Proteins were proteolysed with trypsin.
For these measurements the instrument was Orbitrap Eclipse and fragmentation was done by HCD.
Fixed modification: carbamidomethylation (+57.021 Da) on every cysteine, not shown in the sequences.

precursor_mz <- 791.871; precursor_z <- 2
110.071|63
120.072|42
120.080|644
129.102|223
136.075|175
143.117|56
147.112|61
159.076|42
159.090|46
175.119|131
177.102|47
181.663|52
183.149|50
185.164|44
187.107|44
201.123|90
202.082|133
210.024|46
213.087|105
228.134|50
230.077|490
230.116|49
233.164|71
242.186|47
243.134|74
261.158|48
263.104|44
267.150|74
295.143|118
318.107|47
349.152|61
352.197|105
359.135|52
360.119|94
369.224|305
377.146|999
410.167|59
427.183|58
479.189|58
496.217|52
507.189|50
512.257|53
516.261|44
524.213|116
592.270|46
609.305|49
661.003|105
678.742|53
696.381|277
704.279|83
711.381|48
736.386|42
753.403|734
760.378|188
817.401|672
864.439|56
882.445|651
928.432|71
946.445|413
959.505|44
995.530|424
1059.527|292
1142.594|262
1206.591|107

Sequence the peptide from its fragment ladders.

A neutral mass of 1581.727 Da follows from the precursor at m/z 791.871 with charge 2+.

y series, read from the C-terminus, beginning at water plus a proton (19.018):
y1 175.119: +156.101 = R
y3 369.224: +194.105 = maybe P + P
y4 516.261: +147.037 = M(+15.99)
y6 760.378: +244.117 = possibly F + P, or L/I + M
y7 817.401: +57.023 = G
y8 946.445: +129.044 = E
y9 1059.527: +113.082 = L/I
y10 1206.591: +147.064 = F
Spacing between the final y ion and MH+: 376.14 = a stretch of undetermined residues

b ions read from the N-terminal end; the starting point is a proton (1.007):
b2 230.077: +229.070 = possibly D + N
b3 377.146: +147.069 = F
b4 524.213: +147.067 = F

Sequence with mass gaps: [229.070]FFLEG[244.117]M(ox)[194.105]R. I and L are not distinguished.

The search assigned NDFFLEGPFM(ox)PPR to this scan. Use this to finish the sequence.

229.070: ND, 229.070 by calculation
244.117: PF, 244.121 by calculation
194.105: PP, 194.106 by calculation
The peptide's calculated mass is 1581.729 Da.

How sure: confident
Peak labels: 120.080 = immonium F, 175.119 = y(1), 202.082 = a(2), 230.077 = b(2), 233.164 = int. FL-CO, 243.134 = int. LE, 261.158 = int. FL, 263.104 = int. DF, 267.150 = int. FF-CO, 295.143 = int. FF, 349.152 = a(3), 352.197 = y(3)-NH3, 359.135 = b(3)-H2O, 360.119 = b(3)-NH3, 369.224 = y(3), 377.146 = b(3), 496.217 = a(4), 507.189 = b(4)-NH3, 516.261 = y(4), 524.213 = b(4), 696.381 = y(6)-CH4SO, 753.403 = y(7)-CH4SO, 760.378 = y(6), 817.401 = y(7), 882.445 = y(8)-CH4SO, 928.432 = y(8)-H2O, 946.445 = y(8), 995.530 = y(9)-CH4SO, 1059.527 = y(9), 1142.594 = y(10)-CH4SO, 1206.591 = y(10)